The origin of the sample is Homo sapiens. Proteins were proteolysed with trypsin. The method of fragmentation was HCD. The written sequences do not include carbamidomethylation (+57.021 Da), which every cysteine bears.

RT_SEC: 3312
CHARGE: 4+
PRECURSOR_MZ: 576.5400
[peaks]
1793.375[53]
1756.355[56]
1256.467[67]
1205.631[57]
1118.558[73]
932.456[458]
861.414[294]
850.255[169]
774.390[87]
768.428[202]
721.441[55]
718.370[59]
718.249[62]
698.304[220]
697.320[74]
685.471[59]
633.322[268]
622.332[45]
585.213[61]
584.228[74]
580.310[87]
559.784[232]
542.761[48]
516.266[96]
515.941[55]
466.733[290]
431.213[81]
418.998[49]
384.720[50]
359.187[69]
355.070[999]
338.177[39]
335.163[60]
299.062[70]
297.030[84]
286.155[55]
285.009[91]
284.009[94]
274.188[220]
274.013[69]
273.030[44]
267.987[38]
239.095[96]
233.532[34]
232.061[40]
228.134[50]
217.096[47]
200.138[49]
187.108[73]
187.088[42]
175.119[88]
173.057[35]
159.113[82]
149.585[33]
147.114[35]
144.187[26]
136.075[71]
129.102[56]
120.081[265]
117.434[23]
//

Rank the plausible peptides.
[Gln->pyro-Glu]-QDKDDIINIFSVASGHLYER
Est. probability: 99%
Competing matches: none

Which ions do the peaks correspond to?
120.081 -> Imm-F, 136.075 -> Imm-Y, 159.113 -> int SV-CO, 175.119 -> y1, 187.108 -> int SV, 200.138 -> int IN-CO, 228.134 -> int IN, 286.155 -> y2-H2O, 359.187 -> y5++, 431.213 -> y7++, 466.733 -> y8++, 516.266 -> y9++, 559.784 -> y10++, 580.310 -> y4, 585.213 -> b5, 633.322 -> y11++, 698.304 -> b6, 774.390 -> y6, 861.414 -> y7, 932.456 -> y8, 1118.558 -> y10

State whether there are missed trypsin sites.
Cleavage did not occur after K3; the total is 1.

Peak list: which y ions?
y1, y4, y5, y6, y7, y8, y9, y10 and y11.

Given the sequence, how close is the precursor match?
m/z calculated: 576.5380. Resulting error: +3.4 ppm.

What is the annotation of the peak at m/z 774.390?
The ion y6 accounts for m/z 774.390: the last 6 residues (GHLYER), charge 1+.